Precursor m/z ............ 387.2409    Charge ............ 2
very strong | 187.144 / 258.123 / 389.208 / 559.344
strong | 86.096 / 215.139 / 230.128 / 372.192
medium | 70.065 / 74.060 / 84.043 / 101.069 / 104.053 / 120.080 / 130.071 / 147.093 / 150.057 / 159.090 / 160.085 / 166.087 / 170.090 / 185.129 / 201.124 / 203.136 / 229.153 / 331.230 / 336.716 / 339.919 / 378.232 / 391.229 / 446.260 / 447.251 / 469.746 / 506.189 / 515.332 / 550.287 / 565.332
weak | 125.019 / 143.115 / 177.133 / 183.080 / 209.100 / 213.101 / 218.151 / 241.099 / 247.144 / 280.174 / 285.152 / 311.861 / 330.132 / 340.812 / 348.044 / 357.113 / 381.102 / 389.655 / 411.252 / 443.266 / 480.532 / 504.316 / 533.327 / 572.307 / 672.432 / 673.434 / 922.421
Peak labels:
218.151 y2 +AK
331.230 y3 +L
446.260 y4 +D
559.344 y5 +L
280.174 y5++
672.432 y6 +L
336.716 y6++
215.139 b2 +TL
201.124 y2-NH3
74.060 a1
187.144 a2
378.232 precursor-H2O++
185.129 internal LA
86.096 Imm-L/I
Best hit: TLLDLAK 0.99
Modifications: none
Elemental formula: C35H64N8O11
Theoretical neutral mass: 772.4695 Da
Intensity explained: 43%
Bonds covered: 5 of 6
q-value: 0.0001
Protein: Catabolite gene activator (crp, G4STQ5)
Protein positions: 154-160
Neutral mass: 772.467 Da
Residues the ladder does not order: A6-K7

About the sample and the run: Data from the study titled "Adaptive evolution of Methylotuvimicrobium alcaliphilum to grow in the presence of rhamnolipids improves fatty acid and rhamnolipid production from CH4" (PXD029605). Material from Methylotuvimicrobium alcaliphilum 20Z was analysed. Experimental condition: material: cells; medium: Pi medium with methane. Digestion protease: trypsin. Measured on 6550 iFunnel Q-TOF LC/MS.